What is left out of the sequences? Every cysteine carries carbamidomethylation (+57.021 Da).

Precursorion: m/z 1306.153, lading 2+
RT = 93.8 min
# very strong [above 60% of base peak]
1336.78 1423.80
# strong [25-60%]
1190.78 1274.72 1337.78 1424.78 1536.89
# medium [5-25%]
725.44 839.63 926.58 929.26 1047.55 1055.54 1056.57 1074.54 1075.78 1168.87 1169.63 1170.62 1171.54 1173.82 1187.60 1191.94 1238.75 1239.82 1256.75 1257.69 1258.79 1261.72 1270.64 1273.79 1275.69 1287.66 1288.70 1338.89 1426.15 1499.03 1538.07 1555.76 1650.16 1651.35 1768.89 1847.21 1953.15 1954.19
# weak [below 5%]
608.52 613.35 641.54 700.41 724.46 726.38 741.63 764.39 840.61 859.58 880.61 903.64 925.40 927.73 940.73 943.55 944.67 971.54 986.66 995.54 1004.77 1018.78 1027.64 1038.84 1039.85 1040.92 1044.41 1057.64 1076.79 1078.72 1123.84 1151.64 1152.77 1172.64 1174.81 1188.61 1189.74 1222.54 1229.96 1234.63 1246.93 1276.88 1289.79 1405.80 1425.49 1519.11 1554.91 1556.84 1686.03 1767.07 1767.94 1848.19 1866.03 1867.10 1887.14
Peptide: MN[Deamidated]GLLESSELLSPALESNPLGDPAR, 0.45; MNGLLESSELLSPALESNPLGDPAR via the M+1 peak, 0.40
From protein: Esterase (MXAN_4392, Q1D458); Precursor neutral mass: 2610.291 Da
Assigned peaks for the first candidate:
1336.78 y13
1423.80 y14
1337.78 y13 M+1
1424.78 y14 M+1
1536.89 y15
1055.54 y10
926.58 y9
1538.07 y15 M+1
1056.57 y10 M+1
1650.16 y16
1239.82 y12
1954.19 y19 M+1
725.44 y7
839.63 y8
1651.35 y16 M+1
1953.15 y19
1047.55 a10
927.73 y9 M+1
1686.03 b16
1866.03 y18
1405.80 y14-18
1151.64 y11-17
1867.10 y18 M+1
840.61 y8 M+1
726.38 y7 M+1

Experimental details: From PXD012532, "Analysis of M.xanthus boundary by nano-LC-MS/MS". Material from Myxococcus xanthus DK 1622 was analysed. Enzyme used for proteolysis: trypsin. Tandem mass spectra were obtained on LTQ Orbitrap Velos by means of CID fragmentation. The fragment scans are low resolution (about ±0.5 m/z).